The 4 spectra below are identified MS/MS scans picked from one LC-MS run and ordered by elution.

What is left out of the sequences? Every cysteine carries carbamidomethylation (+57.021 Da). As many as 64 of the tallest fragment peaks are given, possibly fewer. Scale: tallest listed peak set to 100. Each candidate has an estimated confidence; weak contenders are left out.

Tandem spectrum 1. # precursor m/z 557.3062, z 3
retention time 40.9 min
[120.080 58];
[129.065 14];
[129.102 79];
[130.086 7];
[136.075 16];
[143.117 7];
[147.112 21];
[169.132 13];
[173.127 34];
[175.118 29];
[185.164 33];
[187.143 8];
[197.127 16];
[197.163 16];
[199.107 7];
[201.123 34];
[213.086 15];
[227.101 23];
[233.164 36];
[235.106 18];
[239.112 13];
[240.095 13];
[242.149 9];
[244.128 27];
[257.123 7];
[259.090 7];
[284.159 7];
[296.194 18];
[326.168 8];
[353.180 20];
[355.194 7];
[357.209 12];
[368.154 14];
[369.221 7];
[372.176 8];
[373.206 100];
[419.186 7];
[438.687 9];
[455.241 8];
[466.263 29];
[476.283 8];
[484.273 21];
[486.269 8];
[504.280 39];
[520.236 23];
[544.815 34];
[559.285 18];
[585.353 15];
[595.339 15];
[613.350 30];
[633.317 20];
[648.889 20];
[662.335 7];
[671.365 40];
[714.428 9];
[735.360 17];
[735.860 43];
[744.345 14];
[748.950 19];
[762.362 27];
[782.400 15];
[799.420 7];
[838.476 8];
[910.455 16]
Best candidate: ISLSTLQQQLGQPEK, good, 90%
Modified residues: none; Precursor error: -4.7 ppm; Observed mass: 1668.897 Da
What each peak is:
147.112,y(1)
373.206,y(3)
671.365,y(6)
799.420,y(7)
201.123,b(2)
129.102,y(1)-H2O
130.086,y(1)-NH3
355.194,y(3)-H2O
782.400,y(7)-NH3
910.455,y(8)-NH3
455.241,y(8)-H2O 2+
296.194,b(3)-H2O
484.273,b(5)-H2O
173.127,a(2)

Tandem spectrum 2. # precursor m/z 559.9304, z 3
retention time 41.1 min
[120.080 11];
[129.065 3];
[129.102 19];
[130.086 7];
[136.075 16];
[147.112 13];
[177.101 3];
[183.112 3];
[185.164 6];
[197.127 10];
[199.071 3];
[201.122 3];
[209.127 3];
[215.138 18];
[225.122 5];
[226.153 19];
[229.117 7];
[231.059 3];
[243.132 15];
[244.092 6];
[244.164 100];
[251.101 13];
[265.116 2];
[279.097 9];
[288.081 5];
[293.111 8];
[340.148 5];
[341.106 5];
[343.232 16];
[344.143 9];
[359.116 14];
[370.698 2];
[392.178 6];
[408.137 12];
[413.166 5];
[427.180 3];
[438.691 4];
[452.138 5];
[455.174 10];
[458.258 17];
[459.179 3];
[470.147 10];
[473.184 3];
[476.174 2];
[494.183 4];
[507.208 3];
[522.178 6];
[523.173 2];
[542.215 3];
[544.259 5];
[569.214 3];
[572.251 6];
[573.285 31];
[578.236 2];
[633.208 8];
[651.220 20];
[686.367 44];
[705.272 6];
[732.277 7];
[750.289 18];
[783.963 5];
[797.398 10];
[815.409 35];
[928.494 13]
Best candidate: AGDDYEVLELDDVPK, firm, 99%
Modified residues: none; Precursor error: -5.2 ppm; Observed mass: 1676.769 Da
What each peak is:
147.112,y(1)
244.164,y(2)
343.232,y(3)
458.258,y(4)
573.285,y(5)
686.367,y(6)
815.409,y(7)
928.494,y(8)
129.065,b(2)
244.092,b(3)
359.116,b(4)
522.178,b(5)
651.220,b(6)
750.289,b(7)
129.102,y(1)-H2O
130.086,y(1)-NH3
226.153,y(2)-H2O
797.398,y(7)-H2O
341.106,b(4)-H2O
633.208,b(6)-H2O
732.277,b(7)-H2O
494.183,a(5)
197.127,int VP
201.122,int EV-CO
215.138,int LE-CO
225.122,int LE-H2O
229.117,int EV
231.059,int DD
243.132,int LE
251.101,int DY-CO
265.116,int YE-CO
279.097,int DY
288.081,int GDD
293.111,int YE
344.143,int LDD
392.178,int YEV
408.137,int DYE
427.180,int DDVP
473.184,int ELDD
507.208,int DYEV
136.075,Imm-Y

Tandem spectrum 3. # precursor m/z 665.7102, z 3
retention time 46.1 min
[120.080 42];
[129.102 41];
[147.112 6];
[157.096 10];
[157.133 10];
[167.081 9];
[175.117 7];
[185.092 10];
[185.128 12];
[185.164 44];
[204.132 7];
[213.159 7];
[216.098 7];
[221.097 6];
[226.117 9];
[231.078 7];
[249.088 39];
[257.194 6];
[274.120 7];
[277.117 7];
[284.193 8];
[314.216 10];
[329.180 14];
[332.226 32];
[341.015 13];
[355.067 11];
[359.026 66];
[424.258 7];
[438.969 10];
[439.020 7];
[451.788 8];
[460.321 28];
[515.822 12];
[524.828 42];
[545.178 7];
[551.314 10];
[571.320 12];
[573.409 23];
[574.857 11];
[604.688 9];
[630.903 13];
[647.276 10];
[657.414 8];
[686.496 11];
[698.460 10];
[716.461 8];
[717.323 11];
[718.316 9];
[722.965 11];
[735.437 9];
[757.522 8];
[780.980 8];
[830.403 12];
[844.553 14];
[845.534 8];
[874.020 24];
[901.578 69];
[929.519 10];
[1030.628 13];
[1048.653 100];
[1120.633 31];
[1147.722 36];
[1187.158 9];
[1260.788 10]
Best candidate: M[+15.9949]TSTNLALVFGSALLKKGK, firm, 99%
Modified residues: oxidation on M1; Precursor error: -7.3 ppm; Observed mass: 1994.109 Da
What each peak is:
147.112,y(1)
204.132,y(2)
332.226,y(3)
460.321,y(4)
573.409,y(5)
686.496,y(6)
757.522,y(7)
844.553,y(8)
901.578,y(9)
1048.653,y(10)
524.828,y(10) 2+
1147.722,y(11)
1260.788,y(12)
630.903,y(12) 2+
722.965,y(14) 2+
874.020,y(17) 2+
249.088,b(2)
129.102,y(1)-H2O
314.216,y(3)-H2O
1030.628,y(10)-H2O
515.822,y(10)-H2O 2+
657.414,y(13)-H2O 2+
185.092,b(2)-CH4SO
231.078,b(2)-H2O
647.276,b(6)-NH3
717.323,b(7)-H2O
718.316,b(7)-NH3
830.403,b(8)-H2O
221.097,a(2)
157.133,int LA-CO
185.128,int LA
185.164,int LV-CO
213.159,int LV
216.098,int TN
257.194,int KK
284.193,int ALV
329.180,int TNL
120.080,Imm-F

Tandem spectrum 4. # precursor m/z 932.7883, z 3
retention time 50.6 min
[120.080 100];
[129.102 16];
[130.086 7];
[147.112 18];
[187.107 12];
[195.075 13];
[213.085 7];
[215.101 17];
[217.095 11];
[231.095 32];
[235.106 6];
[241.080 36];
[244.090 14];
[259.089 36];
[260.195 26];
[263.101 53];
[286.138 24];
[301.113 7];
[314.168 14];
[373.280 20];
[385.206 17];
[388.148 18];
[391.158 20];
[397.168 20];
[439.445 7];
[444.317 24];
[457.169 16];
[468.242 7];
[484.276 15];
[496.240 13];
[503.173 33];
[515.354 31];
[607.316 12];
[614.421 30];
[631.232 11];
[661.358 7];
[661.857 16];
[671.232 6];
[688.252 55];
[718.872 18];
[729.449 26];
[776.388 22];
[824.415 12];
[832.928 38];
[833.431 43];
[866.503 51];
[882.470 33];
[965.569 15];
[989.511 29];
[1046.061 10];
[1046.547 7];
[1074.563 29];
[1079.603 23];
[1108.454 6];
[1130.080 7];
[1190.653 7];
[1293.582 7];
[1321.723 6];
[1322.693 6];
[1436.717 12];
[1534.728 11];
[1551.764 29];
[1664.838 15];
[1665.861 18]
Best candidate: EEFDQGLDVVLDDNQNVHDVAALLK, firm, 99%
Modified residues: none; Precursor error: -6.5 ppm; Observed mass: 2795.343 Da
What each peak is:
147.112,y(1)
260.195,y(2)
373.280,y(3)
444.317,y(4)
515.354,y(5)
614.421,y(6)
729.449,y(7)
866.503,y(8)
965.569,y(9)
1079.603,y(10)
1321.723,y(12)
661.358,y(12) 2+
1436.717,y(13)
718.872,y(13) 2+
1551.764,y(14)
776.388,y(14) 2+
1664.838,y(15)
832.928,y(15) 2+
882.470,y(16) 2+
989.511,y(18) 2+
1046.061,y(19) 2+
1074.563,y(20) 2+
259.089,b(2)
129.102,y(1)-H2O
130.086,y(1)-NH3
1190.653,y(11)-NH3
1534.728,y(14)-NH3
824.415,y(15)-NH3 2+
1130.080,y(21)-NH3 2+
241.080,b(2)-H2O
388.148,b(3)-H2O
503.173,b(4)-H2O
631.232,b(5)-H2O
688.252,b(6)-H2O
231.095,a(2)
187.107,int DV-CO
215.101,int DV
235.106,int FD-CO
244.090,int DQ
263.101,int FD
286.138,int GLD
301.113,int DQG
314.168,int DVV
385.206,int GLDV
391.158,int FDQ
120.080,Imm-F
833.431,y(15) 2+ isotope

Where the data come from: The sample originates from Homo sapiens. The protease here was trypsin. The spectra were recorded with HCD fragmentation.